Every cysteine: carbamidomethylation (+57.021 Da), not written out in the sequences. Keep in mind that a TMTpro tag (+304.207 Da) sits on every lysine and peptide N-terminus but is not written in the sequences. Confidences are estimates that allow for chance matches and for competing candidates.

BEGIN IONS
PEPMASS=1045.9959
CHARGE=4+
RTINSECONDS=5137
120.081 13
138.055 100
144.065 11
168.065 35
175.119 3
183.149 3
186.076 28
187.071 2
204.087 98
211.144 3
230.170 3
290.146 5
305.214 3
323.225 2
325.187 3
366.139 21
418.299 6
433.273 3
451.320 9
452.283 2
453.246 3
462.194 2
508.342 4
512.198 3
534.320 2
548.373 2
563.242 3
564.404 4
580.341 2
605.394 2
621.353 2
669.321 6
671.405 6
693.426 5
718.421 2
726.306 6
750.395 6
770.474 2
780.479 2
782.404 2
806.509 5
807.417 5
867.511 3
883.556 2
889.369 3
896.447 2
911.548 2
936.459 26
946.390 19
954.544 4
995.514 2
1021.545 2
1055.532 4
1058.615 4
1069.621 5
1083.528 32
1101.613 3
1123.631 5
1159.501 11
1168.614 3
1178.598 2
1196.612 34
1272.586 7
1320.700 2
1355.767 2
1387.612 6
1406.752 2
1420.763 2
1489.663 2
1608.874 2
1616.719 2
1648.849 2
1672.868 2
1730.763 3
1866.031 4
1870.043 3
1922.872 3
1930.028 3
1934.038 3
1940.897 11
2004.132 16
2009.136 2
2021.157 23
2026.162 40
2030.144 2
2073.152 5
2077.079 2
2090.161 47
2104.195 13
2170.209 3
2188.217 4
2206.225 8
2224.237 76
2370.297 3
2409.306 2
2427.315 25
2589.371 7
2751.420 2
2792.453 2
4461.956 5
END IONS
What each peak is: 120.081 = imm(F), 138.055 = ox HexNAc fragment, 144.065 = ox HexNAc fragment, 168.065 = ox HexNAc-2H2O, 186.076 = ox HexNAc-H2O, 204.087 = ox HexNAc, 305.214 = tag ion, 366.139 = ox HexHexNAc, 451.320 = y1, 452.283 = b1, 512.198 = ox HexHexNAcFuc, 564.404 = y2, 580.341 = b2, 693.426 = b3, 780.479 = y4, 806.509 = b4, 867.511 = y5, 954.544 = y6, 1101.613 = y7, 2021.157 = Y0, 2224.237 = Y1, 2370.297 = Y1+Fuc, 2427.315 = Y2, 2589.371 = Y3, 2751.420 = Y4
Candidate sequences:
1. FQLLNFSSSELK plus an N-glycan near 2159 Da; its composition is open, taking the precursor as the M+1 isotope peak [fairly confident]

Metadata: The analysed material came from Rattus norvegicus. Recorded for this sample: material: hippocampus; time: aged (70 weeks old at start); tmt mix: ethanol gavage and water gavage rats; fraction: 14. The protein sample was treated with trypsin for digestion. MS used: Q Exactive HF.